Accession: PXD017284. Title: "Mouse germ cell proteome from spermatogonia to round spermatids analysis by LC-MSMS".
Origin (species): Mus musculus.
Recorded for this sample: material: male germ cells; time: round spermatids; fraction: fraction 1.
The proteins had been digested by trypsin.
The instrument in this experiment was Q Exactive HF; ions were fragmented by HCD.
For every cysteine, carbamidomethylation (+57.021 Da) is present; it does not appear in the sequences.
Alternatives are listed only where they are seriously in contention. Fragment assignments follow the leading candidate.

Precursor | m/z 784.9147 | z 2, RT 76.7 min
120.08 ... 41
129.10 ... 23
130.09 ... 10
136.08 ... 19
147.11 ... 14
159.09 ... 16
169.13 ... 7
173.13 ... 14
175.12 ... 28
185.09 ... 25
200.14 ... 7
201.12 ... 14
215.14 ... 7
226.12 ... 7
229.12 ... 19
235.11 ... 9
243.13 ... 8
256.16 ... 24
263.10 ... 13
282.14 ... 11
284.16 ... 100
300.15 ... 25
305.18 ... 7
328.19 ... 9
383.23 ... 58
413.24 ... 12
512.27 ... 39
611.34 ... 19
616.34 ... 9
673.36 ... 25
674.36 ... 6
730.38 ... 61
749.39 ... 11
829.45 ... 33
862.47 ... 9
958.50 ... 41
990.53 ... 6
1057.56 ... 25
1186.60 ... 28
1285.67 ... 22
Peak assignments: {"y1 +R": 175.12, "y6": 616.34, "y7 +G": 673.36, "y8 +G": 730.38, "y9 +V": 829.45, "y10 +E": 958.50, "y11 +V": 1057.56, "y12 +E": 1186.60, "y13 +V": 1285.67, "b2 +[+42.0106]-AA": 185.09, "b3 +V": 284.16, "b4 +V": 383.23, "b5 +E": 512.27, "b6 +V": 611.34, "a3": 256.16, "internal VE-28": 201.12, "internal VE": 229.12, "internal VVE": 328.19}
Candidate sequences:
1. [+42.0106]-AAVVEVEVGGGALAER | 0.99
PTMs: acetylation on the N-terminus; Monoisotopic mass: 1567.8206 Da; Precursor mass error: -3.7 ppm; Matched intensity: 67%; Protein: E3 ubiquitin ligase Rnf121 (Rnf121, Q8R1Z9); Precursor neutral mass: 1567.815 Da
Looks chimeric with: FDSDLQLAMELSAK/2 at m/z 784.38, with y1 147.11, b2 263.10, y3 305.18, y7 749.39, y8 862.47, y9 990.53